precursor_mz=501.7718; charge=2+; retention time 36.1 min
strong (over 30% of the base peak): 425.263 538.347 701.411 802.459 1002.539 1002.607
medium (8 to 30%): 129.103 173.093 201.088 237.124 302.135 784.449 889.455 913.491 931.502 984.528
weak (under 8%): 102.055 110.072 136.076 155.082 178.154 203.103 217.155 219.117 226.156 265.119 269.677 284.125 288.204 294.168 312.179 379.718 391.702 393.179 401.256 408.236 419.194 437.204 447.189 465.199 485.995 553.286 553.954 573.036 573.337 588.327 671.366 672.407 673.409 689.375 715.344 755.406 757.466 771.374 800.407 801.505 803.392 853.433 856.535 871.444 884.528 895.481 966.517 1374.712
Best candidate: AETYLHRI
Reliability: firm, 99%
Mass error: -0.4 ppm
Matched intensity: 73%
Protein's organism: Homo sapiens
Stretches of unproven order: none
Marked peaks:
| m/z | ion |
|---|---|
| 802.459 | y6 |
| 1002.539 | precursor |
| 701.411 | y5 |
| 538.347 | y4 |
| 425.263 | y3 |
| 201.088 | b2 |
| 173.093 | a2 |
| 913.491 | y7-H2O |
| 931.502 | y7 |
| 784.449 | y6-H2O |
| 302.135 | b3 |
| 237.124 | int TY-CO |
| 871.444 | b7 |
| 288.204 | y2 |
| 284.125 | b3-H2O |
| 265.119 | int TY |
| 447.189 | b4-H2O |
| 136.076 | imm(Y) |
| 853.433 | b7-H2O |
| 102.055 | imm(E) |
| 465.199 | b4 |
| 110.072 | imm(H) |
| 715.344 | b6 |
| 437.204 | a4 |
| 269.677 | y4 2+ |
| 408.236 | y3-NH3 |
| 294.168 | int HR |

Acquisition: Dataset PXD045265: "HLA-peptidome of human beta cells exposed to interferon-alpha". The analysed material came from Homo sapiens. Immunopeptidomics of the human ECN90 beta-cell line, resting or exposed to interferon-alpha, to see how the cytokine changes the HLA class I peptide repertoire. Only interferon-alpha-treated runs are present in this subset, with biological replicates split into odd and even HPLC fractions. The peptides went into the measurement without being digested by a protease. Run on Q Exactive HF.